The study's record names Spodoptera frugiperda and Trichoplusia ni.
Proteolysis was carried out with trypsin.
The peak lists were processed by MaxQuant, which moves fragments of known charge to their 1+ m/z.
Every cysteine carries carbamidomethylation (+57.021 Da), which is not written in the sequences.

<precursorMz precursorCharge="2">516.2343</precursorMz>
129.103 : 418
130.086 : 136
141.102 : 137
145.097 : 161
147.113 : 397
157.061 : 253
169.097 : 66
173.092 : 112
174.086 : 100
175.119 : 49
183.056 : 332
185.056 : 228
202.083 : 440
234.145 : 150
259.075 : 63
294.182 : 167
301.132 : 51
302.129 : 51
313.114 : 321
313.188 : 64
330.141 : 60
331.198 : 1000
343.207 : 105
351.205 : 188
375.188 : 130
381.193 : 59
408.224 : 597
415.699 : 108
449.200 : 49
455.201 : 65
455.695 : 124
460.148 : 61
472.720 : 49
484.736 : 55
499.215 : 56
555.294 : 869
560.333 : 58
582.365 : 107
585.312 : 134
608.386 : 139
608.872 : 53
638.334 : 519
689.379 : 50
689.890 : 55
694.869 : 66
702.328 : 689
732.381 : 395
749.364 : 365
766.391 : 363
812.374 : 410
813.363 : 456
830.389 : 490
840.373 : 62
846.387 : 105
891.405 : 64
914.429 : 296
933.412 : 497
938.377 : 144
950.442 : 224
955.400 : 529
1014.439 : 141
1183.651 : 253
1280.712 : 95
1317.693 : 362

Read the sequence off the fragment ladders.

From precursor m/z 516.2343 and charge 2+, the neutral mass comes to 1030.454 Da.

y series from the C-terminal end, starting value H2O + H+ (19.018):
y1 147.113: +128.095 = K
y2 294.182: +147.069 = F
y3 351.205: +57.023 = G
y4 408.224: +57.019 = G
y5 555.294: +147.070 = F
y6 702.328: +147.034 = M(+15.99)
y7 830.389: +128.061 = Q
From the final y ion to the full peptide (MH+): 201.07 = a gap that could be N + S

Reading the b ions from the N-terminus, with a proton (1.007) as the start:
b2 202.083: +201.076 = a gap that could be N + S
b3 330.141: +128.058 = Q

Combined: [gap 201.076]QM(+15.99)FGGFK. These steps give only the mass of each gap.

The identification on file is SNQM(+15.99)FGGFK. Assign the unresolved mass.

The gap of 201.076 is SN, calculated 201.075.
The whole peptide comes to 1030.454 Da, against 1030.454 measured.

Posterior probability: 99%
Annotation: 147.113 = y1 | 294.182 = y2 | 351.205 = y3 | 408.224 = y4 | 555.294 = y5 | 702.328 = y6 | 830.389 = y7 | 415.699 = y7 2+ | 472.720 = y8 2+ | 202.083 = b2 | 330.141 = b3 | 129.103 = y1-H2O | 130.086 = y1-NH3 | 638.334 = y6-CH4SO | 766.391 = y7-CH4SO | 813.363 = y7-NH3 | 185.056 = b2-NH3 | 313.114 = b3-NH3 | 460.148 = b4-NH3 | 174.086 = a2